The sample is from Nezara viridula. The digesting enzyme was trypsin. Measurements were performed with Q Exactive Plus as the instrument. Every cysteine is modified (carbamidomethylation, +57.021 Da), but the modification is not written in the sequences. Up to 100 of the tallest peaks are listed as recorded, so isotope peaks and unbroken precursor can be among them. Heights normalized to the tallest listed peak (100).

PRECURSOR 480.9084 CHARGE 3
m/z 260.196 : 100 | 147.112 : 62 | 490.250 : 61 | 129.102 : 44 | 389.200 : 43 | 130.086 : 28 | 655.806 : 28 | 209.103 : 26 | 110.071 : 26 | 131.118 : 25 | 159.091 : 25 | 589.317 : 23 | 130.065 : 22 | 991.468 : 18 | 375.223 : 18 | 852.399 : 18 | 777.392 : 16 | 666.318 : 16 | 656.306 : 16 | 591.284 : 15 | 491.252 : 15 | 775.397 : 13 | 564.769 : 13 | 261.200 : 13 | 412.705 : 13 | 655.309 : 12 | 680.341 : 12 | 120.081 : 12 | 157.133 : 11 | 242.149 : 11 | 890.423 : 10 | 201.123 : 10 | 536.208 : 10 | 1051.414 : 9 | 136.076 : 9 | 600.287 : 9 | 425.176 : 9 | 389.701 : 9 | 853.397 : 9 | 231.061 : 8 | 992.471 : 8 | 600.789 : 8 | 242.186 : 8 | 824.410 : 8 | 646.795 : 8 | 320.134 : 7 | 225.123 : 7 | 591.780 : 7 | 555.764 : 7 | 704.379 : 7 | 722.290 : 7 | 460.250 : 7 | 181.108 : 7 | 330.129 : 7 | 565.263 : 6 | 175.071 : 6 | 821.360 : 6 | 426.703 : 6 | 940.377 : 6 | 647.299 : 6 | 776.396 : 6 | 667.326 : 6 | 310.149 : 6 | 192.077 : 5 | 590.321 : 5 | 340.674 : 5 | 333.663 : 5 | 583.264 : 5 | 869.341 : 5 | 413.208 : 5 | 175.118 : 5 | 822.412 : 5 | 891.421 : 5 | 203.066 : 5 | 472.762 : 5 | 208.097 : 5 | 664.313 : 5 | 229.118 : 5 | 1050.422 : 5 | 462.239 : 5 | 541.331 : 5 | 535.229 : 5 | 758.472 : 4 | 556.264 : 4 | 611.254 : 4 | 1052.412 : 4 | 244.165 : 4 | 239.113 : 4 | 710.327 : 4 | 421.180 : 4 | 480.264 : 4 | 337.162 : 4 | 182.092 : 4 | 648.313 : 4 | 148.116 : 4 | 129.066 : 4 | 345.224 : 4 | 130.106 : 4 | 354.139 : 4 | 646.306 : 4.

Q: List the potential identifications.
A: LQAHTDWVN[Deamidated]DIK, probability 99%

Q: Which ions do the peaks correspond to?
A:
* 110.071 = immonium H
* 129.102 = y1-H2O
* 130.086 = y1-NH3
* 130.106 = y1-H2O iso1
* 147.112 = y1
* 148.116 = y1 iso1
* 159.091 = immonium W
* 181.108 = internal AH-CO
* 201.123 = internal DI-CO
* 203.066 = internal N[Deamidated]D-CO
* 209.103 = internal AH
* 225.123 = b2-NH3
* 229.118 = internal DI
* 231.061 = internal N[Deamidated]D
* 239.113 = internal HT
* 242.149 = b2
* 242.186 = y2-H2O
* 260.196 = y2
* 261.200 = y2 iso1
* 310.149 = internal AHT
* 330.129 = internal VN[Deamidated]D
* 333.663 = b6²⁺
* 337.162 = internal QAH
* 354.139 = internal HTD
* 375.223 = y3
* 425.176 = internal AHTD
* 426.703 = b7²⁺
* 490.250 = y4
* 491.252 = y4 iso1
* 555.764 = y9-H2O²⁺
* 556.264 = y9-H2O²⁺ iso1
* 564.769 = y9²⁺
* 589.317 = y5
* 590.321 = y5 iso1
* 591.284 = y10-H2O²⁺
* 591.780 = y10-H2O²⁺ iso1
* 600.287 = y10²⁺
* 600.789 = y10²⁺ iso1
* 648.313 = b6-H2O
* 655.309 = y11-H2O²⁺
* 655.806 = y11-NH3²⁺
* 656.306 = y11-NH3²⁺ iso1
* 664.313 = y11²⁺
* 666.318 = b6
* 667.326 = b6 iso1
* 775.397 = y6
* 776.396 = y6 iso1
* 852.399 = b7
* 853.397 = b7 iso1
* 890.423 = y7
* 891.421 = y7 iso1
* 991.468 = y8
* 992.471 = y8 iso1